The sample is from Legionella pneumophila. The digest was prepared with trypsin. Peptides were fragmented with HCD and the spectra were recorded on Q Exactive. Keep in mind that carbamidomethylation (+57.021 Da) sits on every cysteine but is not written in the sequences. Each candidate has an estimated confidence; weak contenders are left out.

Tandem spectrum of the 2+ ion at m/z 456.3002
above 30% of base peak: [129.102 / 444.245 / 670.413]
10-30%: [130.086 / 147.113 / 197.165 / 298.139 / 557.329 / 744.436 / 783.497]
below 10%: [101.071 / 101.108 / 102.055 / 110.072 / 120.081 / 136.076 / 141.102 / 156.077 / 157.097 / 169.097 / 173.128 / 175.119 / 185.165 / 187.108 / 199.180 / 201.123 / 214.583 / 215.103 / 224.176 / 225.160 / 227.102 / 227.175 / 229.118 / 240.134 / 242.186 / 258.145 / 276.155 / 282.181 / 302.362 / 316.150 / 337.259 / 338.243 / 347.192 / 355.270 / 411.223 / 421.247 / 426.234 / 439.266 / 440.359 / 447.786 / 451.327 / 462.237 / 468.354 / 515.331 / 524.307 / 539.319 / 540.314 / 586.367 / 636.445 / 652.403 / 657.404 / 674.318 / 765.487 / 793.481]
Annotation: 129.102 = y1-H2O+ | 444.245 = y4+ | 670.413 = y6+ | 783.497 = y7+ | 147.113 = y1+ | 557.329 = y5+ | 298.139 = internal PAE | 130.086 = y1-NH3+ | 447.786 = parent-NH3++ | 169.097 = internal PA | 276.155 = y2+ | 468.354 = b4+ | 225.160 = b2-NH3+ | 258.145 = y2-H2O+ | 101.108 = a1+ | 426.234 = y4-H2O+ | 141.102 = internal PA-CO | 227.175 = internal LL | 242.186 = b2+ | 338.243 = b3-NH3+ | 347.192 = y3+ | 224.176 = b2-H2O+ | 102.055 = Imm-E | 355.270 = b3+ | 440.359 = a4+ | 636.445 = b6+ | 337.259 = b3-H2O+ | 765.487 = b7+ | 199.180 = internal LL-CO | 539.319 = y5-H2O+ | 411.223 = internal IPAE | 282.181 = internal IPA | 652.403 = y6-H2O+ | 451.327 = b4-NH3+
Best match: KLLIPAEK (confident)
Modifications: none
Molecular formula: C43H78N10O11
Calculated mass: 910.5852 Da
Error: +0.8 ppm
Matched intensity: 78%
Bonds covered: 7 of 7
Measured neutral mass: 910.586 Da
Order taken from the database: none